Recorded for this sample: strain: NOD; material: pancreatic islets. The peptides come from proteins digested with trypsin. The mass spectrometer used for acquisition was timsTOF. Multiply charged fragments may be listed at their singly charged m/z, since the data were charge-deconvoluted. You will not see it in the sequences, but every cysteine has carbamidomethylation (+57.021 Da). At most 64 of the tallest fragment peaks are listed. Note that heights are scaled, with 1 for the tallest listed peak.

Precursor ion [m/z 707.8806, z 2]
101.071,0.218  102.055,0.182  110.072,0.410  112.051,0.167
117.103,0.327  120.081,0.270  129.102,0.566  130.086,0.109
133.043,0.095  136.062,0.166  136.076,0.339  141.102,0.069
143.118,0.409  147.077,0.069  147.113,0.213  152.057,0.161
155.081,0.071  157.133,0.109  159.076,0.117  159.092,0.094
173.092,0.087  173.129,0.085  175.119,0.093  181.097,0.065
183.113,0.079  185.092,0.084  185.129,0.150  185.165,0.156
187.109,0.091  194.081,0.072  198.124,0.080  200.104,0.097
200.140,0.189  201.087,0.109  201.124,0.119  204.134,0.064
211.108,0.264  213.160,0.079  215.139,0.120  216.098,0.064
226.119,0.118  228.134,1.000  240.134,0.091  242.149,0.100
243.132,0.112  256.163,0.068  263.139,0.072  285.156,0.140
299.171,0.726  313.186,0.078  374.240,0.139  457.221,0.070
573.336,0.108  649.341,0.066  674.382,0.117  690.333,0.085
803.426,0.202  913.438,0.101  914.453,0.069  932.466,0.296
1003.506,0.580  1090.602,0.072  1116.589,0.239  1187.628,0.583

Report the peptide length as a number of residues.
Peptide length = 13 residues.

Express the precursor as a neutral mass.
That works out to 1413.747 Da: (m/z − 1.00728) × 2.

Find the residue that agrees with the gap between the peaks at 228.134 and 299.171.
Observed difference: 71.037. Matching residue: alanine (A). Residue mass: 71.037.

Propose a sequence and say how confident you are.
VQALAEETAQNLK, 99%

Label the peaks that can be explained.
  101.07 imm. Q
  102.06 imm. E
  129.10 y1-18
  130.09 y1-17
  147.11 y1
  155.08 int TA-18
  157.13 int AL-28
  173.09 int TA
  185.13 int AL
  200.10 int QA
  200.14 a2
  201.09 int AE
  211.11 b2-17
  228.13 b2
  256.16 int ALA
  299.17 b3
  313.19 int QAL
  374.24 y3
  573.34 y5
  649.34 y12-18(2+)
  674.38 y6
  803.43 y7
  914.45 y8-18
  932.47 y8
  1003.51 y9
  1116.59 y10
  1187.63 y11

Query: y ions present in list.
y1, y3, y5, y6, y7, y8, y9, y10 and y11.

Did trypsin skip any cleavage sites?
Zero missed sites.

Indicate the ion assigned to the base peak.
That peak, m/z 228.134, is b2: the first 2 residues (VQ), charge 1+.